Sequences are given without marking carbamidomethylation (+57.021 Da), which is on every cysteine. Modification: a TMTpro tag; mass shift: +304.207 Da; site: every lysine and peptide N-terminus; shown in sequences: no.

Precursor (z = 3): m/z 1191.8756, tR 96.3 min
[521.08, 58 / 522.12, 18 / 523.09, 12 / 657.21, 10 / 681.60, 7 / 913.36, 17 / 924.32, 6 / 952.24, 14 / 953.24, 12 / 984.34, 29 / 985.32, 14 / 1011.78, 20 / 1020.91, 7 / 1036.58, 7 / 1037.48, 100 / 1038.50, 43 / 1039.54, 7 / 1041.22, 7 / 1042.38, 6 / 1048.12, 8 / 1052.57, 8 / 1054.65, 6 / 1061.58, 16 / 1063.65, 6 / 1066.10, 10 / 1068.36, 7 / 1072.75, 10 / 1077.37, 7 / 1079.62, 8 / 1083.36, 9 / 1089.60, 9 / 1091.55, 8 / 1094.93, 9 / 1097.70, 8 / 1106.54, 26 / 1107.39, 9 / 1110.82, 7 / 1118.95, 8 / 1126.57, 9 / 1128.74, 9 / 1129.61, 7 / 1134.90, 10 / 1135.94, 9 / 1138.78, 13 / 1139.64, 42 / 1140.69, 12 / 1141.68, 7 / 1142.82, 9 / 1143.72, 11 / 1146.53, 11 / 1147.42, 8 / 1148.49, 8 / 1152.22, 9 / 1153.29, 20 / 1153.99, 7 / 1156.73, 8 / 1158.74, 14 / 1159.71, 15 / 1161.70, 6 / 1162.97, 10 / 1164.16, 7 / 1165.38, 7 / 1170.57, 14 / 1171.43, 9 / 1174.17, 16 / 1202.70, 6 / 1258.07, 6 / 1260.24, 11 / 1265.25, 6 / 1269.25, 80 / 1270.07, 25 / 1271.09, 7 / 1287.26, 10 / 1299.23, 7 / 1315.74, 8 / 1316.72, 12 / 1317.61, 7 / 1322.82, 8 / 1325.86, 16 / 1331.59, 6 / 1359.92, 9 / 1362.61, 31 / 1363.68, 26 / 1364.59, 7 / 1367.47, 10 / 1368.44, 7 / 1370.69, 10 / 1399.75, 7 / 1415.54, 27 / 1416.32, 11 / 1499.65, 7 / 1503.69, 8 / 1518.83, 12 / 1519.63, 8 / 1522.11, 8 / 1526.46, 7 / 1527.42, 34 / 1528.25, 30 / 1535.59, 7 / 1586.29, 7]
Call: FASAENIPDLPYDYSSSLESVADETS[Phospho]PER, probability 0.90
Formula: C146[13C]7H231N34[15N]2O60P
Calculated monoisotopic mass: 3572.6044 Da
Bond coverage: 10 of 28
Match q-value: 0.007
Source protein: Biotin--protein ligase (HLCS, P50747)
Protein's organism: Homo sapiens
Peaks accounted for: y7 at 913.36, b6 at 924.32, y8 at 984.34, y8 M+1 at 985.32, b7 at 1037.48, b7 M+1 at 1038.50, y9 at 1083.36, y19(2+) or a8 at 1106.54, y20(2+) at 1162.97, y10 at 1170.57, y10 M+1 at 1171.43, b19(2+) at 1202.70, y22(2+) at 1269.25, y23(2+) at 1325.86, b10 at 1362.61, b10 M+1 at 1363.68, y13 at 1499.65, b25(2+) at 1503.69

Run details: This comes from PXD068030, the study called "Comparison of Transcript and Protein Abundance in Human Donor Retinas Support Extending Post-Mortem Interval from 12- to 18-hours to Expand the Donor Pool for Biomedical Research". The sample comes from Homo sapiens. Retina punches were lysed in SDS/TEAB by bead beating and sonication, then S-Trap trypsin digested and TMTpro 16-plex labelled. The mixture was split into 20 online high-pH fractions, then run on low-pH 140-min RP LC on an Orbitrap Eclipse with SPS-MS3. Conditions of this sample: material: retina (macular punch inferior to fovea); mixed in multiplex: post-mortem interval 12 h and 18 h, 7 donors; fraction: high pH fraction 21% acetonitrile. Cleavage enzyme: trypsin. Mass spectrometer: Orbitrap Eclipse. Fragmentation method: CID. Fragment m/z values are accurate only to about 0.5.